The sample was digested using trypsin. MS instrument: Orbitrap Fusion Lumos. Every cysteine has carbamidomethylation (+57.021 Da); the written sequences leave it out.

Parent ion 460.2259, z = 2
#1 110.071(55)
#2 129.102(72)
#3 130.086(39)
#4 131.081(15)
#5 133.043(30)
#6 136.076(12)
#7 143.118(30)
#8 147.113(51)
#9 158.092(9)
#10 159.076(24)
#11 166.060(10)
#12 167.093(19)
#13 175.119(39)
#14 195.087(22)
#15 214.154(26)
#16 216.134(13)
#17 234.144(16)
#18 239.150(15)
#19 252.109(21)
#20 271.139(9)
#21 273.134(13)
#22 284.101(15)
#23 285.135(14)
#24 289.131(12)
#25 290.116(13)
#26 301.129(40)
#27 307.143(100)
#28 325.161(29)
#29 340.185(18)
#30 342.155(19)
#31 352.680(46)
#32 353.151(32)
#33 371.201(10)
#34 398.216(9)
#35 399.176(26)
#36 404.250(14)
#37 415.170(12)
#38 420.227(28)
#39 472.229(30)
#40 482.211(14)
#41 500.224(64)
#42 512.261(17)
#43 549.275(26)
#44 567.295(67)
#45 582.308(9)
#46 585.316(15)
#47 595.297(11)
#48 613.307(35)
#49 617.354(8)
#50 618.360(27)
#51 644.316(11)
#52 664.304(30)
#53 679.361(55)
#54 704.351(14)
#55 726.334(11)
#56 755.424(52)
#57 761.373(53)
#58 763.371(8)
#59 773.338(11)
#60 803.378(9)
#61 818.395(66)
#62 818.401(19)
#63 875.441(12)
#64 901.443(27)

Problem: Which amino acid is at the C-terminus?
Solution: Residue: lysine (K).

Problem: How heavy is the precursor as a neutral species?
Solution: 918.437 Da; that is (m/z − 1.00728) times 2.

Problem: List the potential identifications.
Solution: TGGHFICK
Conf.: confident, 99%
Other candidates: n/a

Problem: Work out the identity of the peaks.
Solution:
110.07  H immonium
129.10  y1-18
130.09  y1-17
131.08  a2
133.04  C(cam) immonium
147.11  y1
159.08  b2
167.09  internal GH-28
195.09  internal GH
252.11  internal GGH
285.14  internal HF
289.13  y2-18
290.12  y2-17
307.14  y2
342.16  internal GHF
352.68  y5^2+
398.22  internal HFI
399.18  internal GGHF
420.23  y3
472.23  a5
482.21  b5-18
500.22  b5
567.30  y4
585.32  a6
595.30  b6-18
613.31  b6
704.35  y5
761.37  y6
773.34  b7
818.40  y7

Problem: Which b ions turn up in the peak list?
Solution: b2, b5, b6 and b7.

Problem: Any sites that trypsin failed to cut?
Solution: No missed sites.

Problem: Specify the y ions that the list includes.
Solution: y1, y2, y3, y4, y5, y6 and y7.

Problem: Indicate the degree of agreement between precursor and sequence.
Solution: A theoretical m/z of 460.2264 puts the error at -1.0 ppm.